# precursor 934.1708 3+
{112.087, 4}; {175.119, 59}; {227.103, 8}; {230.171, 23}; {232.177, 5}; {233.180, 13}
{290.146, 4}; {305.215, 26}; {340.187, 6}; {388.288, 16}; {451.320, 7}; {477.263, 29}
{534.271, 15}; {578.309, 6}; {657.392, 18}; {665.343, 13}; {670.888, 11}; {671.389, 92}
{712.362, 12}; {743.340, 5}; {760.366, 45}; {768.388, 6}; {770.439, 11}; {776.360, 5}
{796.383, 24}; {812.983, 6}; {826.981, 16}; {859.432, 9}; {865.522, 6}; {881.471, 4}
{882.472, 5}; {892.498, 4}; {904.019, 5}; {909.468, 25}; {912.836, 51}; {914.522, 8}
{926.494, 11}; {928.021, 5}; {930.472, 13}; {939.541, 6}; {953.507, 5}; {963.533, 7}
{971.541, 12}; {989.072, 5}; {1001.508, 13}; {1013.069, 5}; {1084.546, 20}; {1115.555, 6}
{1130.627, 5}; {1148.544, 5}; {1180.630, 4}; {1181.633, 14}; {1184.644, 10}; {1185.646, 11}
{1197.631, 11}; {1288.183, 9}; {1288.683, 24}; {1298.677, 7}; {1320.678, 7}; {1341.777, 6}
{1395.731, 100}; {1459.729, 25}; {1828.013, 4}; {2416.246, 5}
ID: (+304.21)-GDTSMLK(+304.21)PTLM(+15.99)AAVPEIMDR
Reliability: 99%
Other contenders: n/a
Mods: a TMTpro tag on the N-terminus, a TMTpro tag on K7 and oxidation on M11; Molecular formula: C108[13C]14H208N26[15N]4O37S3; Precursor error: +2.7 ppm; Explained intensity: 70%; Bond coverage: 15 of 19; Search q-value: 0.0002; Protein: Fatty acid CoA ligase Acsl3 (ACSL3, O95573)
Labelled peaks:
{112.087, 4} (immonium R-NH3); {175.119, 59} (y1); {227.103, 8} (int PE); {230.171, 23} (unassigned); {232.177, 5} (unassigned); {233.180, 13} (unassigned)
{290.146, 4} (y2); {305.215, 26} (whole tag); {340.187, 6} (int PEI); {388.288, 16} (unassigned); {451.320, 7} (unassigned); {477.263, 29} (b2)
{534.271, 15} (y4); {578.309, 6} (b3); {657.392, 18} (unassigned); {665.343, 13} (b4); {670.888, 11} (unassigned); {671.389, 92} (b7++)
{712.362, 12} (unassigned); {743.340, 5} (y6-NH3); {760.366, 45} (y6); {768.388, 6} (a5); {770.439, 11} (b9++); {776.360, 5} (unassigned)
{796.383, 24} (b5); {812.983, 6} (unassigned); {826.981, 16} (b10++); {859.432, 9} (y7); {865.522, 6} (unassigned); {881.471, 4} (a6)
{882.472, 5} (a6 M+1); {892.498, 4} (unassigned); {904.019, 5} (unassigned); {909.468, 25} (b6); {912.836, 51} (prec-CH4SO+++); {914.522, 8} (unassigned)
{926.494, 11} (unassigned); {928.021, 5} (unassigned); {930.472, 13} (y8); {939.541, 6} (unassigned); {953.507, 5} (unassigned); {963.533, 7} (unassigned)
{971.541, 12} (b13++); {989.072, 5} (unassigned); {1001.508, 13} (y9); {1013.069, 5} (unassigned); {1084.546, 20} (y10-CH4SO); {1115.555, 6} (unassigned)
{1130.627, 5} (unassigned); {1148.544, 5} (y10); {1180.630, 4} (unassigned); {1181.633, 14} (unassigned); {1184.644, 10} (unassigned); {1185.646, 11} (unassigned)
{1197.631, 11} (y11-CH4SO); {1288.183, 9} (unassigned); {1288.683, 24} (unassigned); {1298.677, 7} (y12-CH4SO); {1320.678, 7} (unassigned); {1341.777, 6} (b7)
{1395.731, 100} (y13-CH4SO); {1459.729, 25} (y13); {1828.013, 4} (unassigned); {2416.246, 5} (unassigned)

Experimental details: Sample conditions: organism: Homo sapiens; influenza A virus; strain: A549; material: cells; fraction: F14. The protein sample was treated with trypsin for digestion. Fragmentation type: HCD.